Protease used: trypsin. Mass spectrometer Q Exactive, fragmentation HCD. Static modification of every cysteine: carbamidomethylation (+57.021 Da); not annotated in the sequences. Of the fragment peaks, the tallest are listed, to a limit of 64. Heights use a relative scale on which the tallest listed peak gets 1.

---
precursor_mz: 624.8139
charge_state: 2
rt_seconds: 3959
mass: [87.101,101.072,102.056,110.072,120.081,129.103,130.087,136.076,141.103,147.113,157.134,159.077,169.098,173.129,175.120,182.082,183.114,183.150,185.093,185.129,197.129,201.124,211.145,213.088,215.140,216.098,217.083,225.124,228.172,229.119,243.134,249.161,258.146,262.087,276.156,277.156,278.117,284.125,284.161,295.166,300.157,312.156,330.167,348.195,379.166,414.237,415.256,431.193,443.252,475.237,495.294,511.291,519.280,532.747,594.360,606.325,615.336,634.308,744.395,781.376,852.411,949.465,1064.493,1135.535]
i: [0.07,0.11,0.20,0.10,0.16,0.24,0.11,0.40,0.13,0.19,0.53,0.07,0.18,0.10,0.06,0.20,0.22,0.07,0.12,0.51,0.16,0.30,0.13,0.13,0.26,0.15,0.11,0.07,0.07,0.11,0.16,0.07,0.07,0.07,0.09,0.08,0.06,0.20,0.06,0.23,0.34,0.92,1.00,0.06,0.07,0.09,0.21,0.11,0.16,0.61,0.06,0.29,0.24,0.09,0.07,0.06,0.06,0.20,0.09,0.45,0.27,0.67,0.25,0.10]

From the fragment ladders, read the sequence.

With m/z 624.8139 and charge 2+, the precursor has a neutral mass of 1247.613 Da.

Reading the y ions from the C-terminus, with water plus a proton (19.018) as the start:
y1 147.113: +128.095 = K
y2 276.156: +129.043 = E
y ion 519.280: +243.124 = a gap (could be D + K, or R + S, in either order)
y ion 634.308: +115.028 = D
y ion 781.376: +147.068 = F
y ion 852.411: +71.035 = A
y ion 949.465: +97.054 = P
y ion 1064.493: +115.028 = D
y ion 1135.535: +71.042 = A
Gap from the last y ion to MH+: 113.09 = L/I

b series, reading in from the N-terminus, initial value a proton (1.007):
b2 185.129: +184.122 = a gap (could be A + L/I, in either order)
b3 300.157: +115.028 = D

Partial sequence: LADPAFD{243.124}EK. L stands for leucine or isoleucine, which have the same mass.

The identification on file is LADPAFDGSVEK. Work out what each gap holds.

Gap 243.124 -> GSV (243.122)
Peptide mass: 1247.603 Da (calculated).

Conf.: 99%
Assignments: immonium E (102.06), immonium F (120.08), y(1)-H2O (129.10), y(1)-NH3 (130.09), y(1) (147.11), a(2) (157.13), b(2) (185.13), y(2)-H2O (258.15), y(2) (276.16), int(ADP) (284.13), b(3) (300.16), int(DPAF) (431.19), y(9)^2+ (475.24), y(5) (519.28), y(10)^2+ (532.75), y(6) (634.31), y(7) (781.38), y(8) (852.41), y(9) (949.47), y(10) (1064.49), y(11) (1135.54)